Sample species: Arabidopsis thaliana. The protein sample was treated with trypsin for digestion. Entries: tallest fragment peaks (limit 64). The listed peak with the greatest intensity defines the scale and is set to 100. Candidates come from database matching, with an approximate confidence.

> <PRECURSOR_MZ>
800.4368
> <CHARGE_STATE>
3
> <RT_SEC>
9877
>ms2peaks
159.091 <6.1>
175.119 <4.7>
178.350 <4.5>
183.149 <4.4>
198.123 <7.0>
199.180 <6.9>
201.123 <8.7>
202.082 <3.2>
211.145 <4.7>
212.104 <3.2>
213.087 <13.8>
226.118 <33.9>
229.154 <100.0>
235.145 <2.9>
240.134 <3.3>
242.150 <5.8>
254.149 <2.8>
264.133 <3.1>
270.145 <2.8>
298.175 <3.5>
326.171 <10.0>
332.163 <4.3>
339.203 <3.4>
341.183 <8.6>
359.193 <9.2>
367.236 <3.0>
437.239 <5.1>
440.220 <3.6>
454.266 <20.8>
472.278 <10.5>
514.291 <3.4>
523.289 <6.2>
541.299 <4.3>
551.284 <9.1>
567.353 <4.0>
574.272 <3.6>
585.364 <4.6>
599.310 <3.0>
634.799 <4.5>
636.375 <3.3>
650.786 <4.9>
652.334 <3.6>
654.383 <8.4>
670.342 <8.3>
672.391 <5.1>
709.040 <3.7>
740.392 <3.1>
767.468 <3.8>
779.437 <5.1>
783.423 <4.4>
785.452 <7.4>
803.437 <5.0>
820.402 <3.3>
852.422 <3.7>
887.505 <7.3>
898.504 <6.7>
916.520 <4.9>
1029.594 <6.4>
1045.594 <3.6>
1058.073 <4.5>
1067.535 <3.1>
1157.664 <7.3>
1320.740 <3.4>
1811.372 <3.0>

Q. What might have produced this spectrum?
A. ISGTLLSLMIQYVSNPDLPQPL (confident)

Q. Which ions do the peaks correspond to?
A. 198.123 internal PQ-28 | 201.123 b2 | 202.082 internal SN | 211.145 y2-18 | 212.104 internal NP | 213.087 internal PD | 226.118 internal PQ | 229.154 y2 | 240.134 b3-18 | 242.150 internal IQ | 326.171 internal PDL | 332.163 internal SLM | 339.203 y3-18 | 341.183 b4-18 | 359.193 b4 | 437.239 y4-17 | 454.266 y4 | 472.278 b5 | 551.284 internal PDLPQ | 567.353 y5 | 585.364 b6 | 654.383 b7-18 | 672.391 b7 | 767.468 b8-18 | 779.437 y7 | 898.504 b9-18 | 916.520 b9 | 1029.594 b10 | 1157.664 b11 | 1320.740 b12

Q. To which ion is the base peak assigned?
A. Ion y2 is the peak at m/z 229.154: the last 2 residues (PL), charge 1+.